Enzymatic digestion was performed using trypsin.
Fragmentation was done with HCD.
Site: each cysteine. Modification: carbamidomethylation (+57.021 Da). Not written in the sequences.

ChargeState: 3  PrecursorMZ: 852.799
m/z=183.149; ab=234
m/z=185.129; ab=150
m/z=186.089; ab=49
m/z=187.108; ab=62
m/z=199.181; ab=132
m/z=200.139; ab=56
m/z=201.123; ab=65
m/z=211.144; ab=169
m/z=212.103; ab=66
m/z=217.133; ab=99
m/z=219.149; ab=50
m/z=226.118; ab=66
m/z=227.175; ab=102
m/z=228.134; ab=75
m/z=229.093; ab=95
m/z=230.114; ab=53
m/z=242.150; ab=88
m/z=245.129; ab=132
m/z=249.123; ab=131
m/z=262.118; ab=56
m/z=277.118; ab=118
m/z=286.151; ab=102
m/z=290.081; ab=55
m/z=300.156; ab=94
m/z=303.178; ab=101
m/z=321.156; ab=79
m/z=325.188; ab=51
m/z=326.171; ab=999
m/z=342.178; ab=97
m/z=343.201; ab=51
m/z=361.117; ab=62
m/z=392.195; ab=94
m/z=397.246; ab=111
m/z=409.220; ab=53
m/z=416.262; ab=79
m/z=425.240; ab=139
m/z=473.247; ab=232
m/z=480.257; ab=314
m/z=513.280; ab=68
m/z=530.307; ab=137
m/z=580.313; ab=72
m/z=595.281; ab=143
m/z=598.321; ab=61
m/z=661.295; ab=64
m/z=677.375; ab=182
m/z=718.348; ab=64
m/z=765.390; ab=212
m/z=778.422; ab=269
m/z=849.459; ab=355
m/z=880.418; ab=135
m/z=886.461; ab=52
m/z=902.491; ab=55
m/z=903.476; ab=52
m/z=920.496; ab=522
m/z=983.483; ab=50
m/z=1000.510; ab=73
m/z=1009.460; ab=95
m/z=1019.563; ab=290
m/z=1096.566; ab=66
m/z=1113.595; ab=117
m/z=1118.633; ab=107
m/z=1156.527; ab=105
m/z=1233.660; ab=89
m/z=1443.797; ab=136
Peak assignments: nothing assigned
Best candidate: unassigned
Observed mass: 2555.375 Da